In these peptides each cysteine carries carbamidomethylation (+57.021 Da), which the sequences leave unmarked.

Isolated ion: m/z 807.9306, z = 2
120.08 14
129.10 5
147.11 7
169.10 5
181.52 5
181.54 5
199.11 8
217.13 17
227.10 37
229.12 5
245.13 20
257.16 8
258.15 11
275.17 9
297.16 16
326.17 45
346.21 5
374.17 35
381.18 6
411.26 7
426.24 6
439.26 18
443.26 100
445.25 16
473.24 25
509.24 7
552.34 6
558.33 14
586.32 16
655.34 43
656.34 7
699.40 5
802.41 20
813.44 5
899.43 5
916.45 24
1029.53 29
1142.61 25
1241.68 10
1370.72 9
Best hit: FPEVIINFPDPAQK (99%)
Chemical formula: C77H115N17O21
Calculated mass: 1613.8453 Da
Error: +0.8 ppm
Matched intensity: 97%
Protein: Vigilin (Hdlbp, Q8VDJ3)
Position in protein: 537-550
Species: Mus musculus
Observed mass: 1613.847 Da
Order taken from the database: F1-P2, P9-D10
Assignments:
120.08 14 imm. F
129.10 5 y1-H2O
147.11 7 y1
169.10 5 internal PA
181.52 5 ?
181.54 5 ?
199.11 8 internal PE-CO
217.13 17 a2
227.10 37 internal PE
229.12 5 internal EV
245.13 20 b2
257.16 8 y2-H2O
258.15 11 y2-NH3
275.17 9 y2
297.16 16 internal PAQ
326.17 45 internal PEV
346.21 5 y3
374.17 35 b3
381.18 6 internal PDPA
411.26 7 ?
426.24 6 y4-NH3
439.26 18 internal PEVI
443.26 100 y4
445.25 16 a4
473.24 25 b4
509.24 7 internal PDPAQ
552.34 6 internal PEVII
558.33 14 a5
586.32 16 b5
655.34 43 y6
656.34 7 ?
699.40 5 b6
802.41 20 y7
813.44 5 b7
899.43 5 y8-NH3
916.45 24 y8
1029.53 29 y9
1142.61 25 y10
1241.68 10 y11
1370.72 9 y12

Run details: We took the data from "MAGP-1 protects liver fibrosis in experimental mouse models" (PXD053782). Organism: Mus musculus. Liver decellularized with NaCl then SDS and acetone wash; reduced, alkylated, PNGase F deglycosylated, digested with Lys-C and trypsin, C18 desalted; nanoLC on C18 column, Orbitrap Eclipse with FAIMS, label-free DDA with HCD. Recorded for this sample: material: liver extracellular matrix scaffold; genotype: wild type (Mfap2+/+ littermate); treatment: carbon tetrachloride (CCl4) injection; time: 8 weeks of CCl4; extract: decellularized insoluble matrix, in-solution digest. For digestion, trypsin was used. The experiment used HCD for fragmentation.